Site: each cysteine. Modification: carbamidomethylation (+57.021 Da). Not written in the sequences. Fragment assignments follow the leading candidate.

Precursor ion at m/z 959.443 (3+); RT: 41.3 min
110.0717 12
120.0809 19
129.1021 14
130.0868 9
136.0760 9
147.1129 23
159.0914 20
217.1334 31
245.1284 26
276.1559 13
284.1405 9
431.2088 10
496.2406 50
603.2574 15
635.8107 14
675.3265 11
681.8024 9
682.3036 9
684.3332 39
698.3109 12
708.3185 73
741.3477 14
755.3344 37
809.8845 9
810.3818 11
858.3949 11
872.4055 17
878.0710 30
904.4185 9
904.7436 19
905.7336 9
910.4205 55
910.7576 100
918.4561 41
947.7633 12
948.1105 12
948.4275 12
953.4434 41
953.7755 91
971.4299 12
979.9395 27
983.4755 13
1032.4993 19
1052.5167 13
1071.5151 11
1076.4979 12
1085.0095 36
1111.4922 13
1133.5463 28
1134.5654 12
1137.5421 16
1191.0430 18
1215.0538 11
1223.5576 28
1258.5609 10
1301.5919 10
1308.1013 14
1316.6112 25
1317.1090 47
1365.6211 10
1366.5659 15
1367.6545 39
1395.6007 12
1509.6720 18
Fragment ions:
- 147.1129: y1 +K
- 276.1559: y2 +E
- 496.2406: y4 +GY
- 708.3185: y6 +PD
- 918.4561: y8 +PL
- 1032.4993: y9 +N
- 1133.5463: y10 +T
- 635.8107: y11++ +H
- 1367.6545: y12 +P
- 684.3332: y12++
- 741.3477: y13++ +N
- 809.8845: y14++ +H
- 983.4755: y17++ +SLF
- 1137.5421: y20++ +GNH
- 1223.5576: y22++ +GD
- 1316.6112: y23++ +W
- 878.0710: y23+++
- 910.4205: y24+++ +P
- 245.1284: b2 +FP
- 431.2088: b3 +W
- 603.2574: b5 +GD
- 1111.4922: b10
- 1258.5609: b11 +F
- 1395.6007: b12 +H
- 698.3109: b12++
- 1509.6720: b13 +N
- 755.3344: b13++
- 872.4055: b15++ +PH
- 979.9395: b17++ +TN
- 1085.0095: b19++ +PL
- 1191.0430: b21++ +PD
- 1365.6211: b24++ +GYE
- 129.1021: y1-H2O
- 130.0868: y1-NH3
- 675.3265: y12-H2O++
- 1215.0538: y22-NH3++
- 1308.1013: y23-NH3++
- 971.4299: b17-NH3++
- 1076.4979: b19-NH3++
- 217.1334: a2
- 953.4434: parent-H2O+++
- 953.7755: parent-NH3+++
- 284.1405: int. PW
- 110.0717: Imm-H
- 120.0809: Imm-F
- 136.0760: Imm-Y
- 159.0914: Imm-W
- 810.3818: y14++ M+1
- 910.7576: y24+++ M+1
- 1317.1090: y23++ M+1
Peptide call: FPWGDGNHSLFHNPHTNPLPDGYEK (0.99)
Modified residues: none | Formula: C132H178N36O38 | Intensity explained: 89% | Measured neutral mass: 2875.307 Da | Stretches of unproven order: G4-D5, G6-H8, S9-L10, P18-L19, P20-D21, G22-Y23

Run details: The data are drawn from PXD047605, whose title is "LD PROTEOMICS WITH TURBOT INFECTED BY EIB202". The analysed material came from Scophthalmus maximus. Sample details: material: liver lipid droplets; time: 48 hours post-injection; treatment: PBS injection (control). Digestion enzyme: trypsin. The mass spectrometer used was Q Exactive HF, with HCD as the fragmentation method.